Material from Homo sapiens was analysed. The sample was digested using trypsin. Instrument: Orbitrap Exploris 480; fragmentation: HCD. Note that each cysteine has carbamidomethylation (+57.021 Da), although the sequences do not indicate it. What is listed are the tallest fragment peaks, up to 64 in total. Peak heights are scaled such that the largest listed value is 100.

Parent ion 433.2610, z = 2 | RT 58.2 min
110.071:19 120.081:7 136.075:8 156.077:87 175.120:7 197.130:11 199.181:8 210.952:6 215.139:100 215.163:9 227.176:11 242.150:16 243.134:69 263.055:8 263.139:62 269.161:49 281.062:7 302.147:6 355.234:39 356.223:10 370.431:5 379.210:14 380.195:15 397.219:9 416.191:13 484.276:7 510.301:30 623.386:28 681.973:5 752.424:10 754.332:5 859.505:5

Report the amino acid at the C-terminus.
H, histidine.

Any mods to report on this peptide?
No reportable modification.

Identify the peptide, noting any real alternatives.
LEILQIH
Certainty: very high, 99%
Alternative assignments: nothing close

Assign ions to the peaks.
y1 at 156.077 | y2 at 269.161 | y3 at 397.219 | y4 at 510.301 | y5 at 623.386 | y6 at 752.424 | b2 at 243.134 | y3-H2O at 379.210 | y3-NH3 at 380.195 | a2 at 215.139 | int(IL-CO) at 199.181 | int(IL) at 227.176 | int(LQ) at 242.150 | int(ILQ) at 355.234 | int(EILQ) at 484.276 | immonium H at 110.071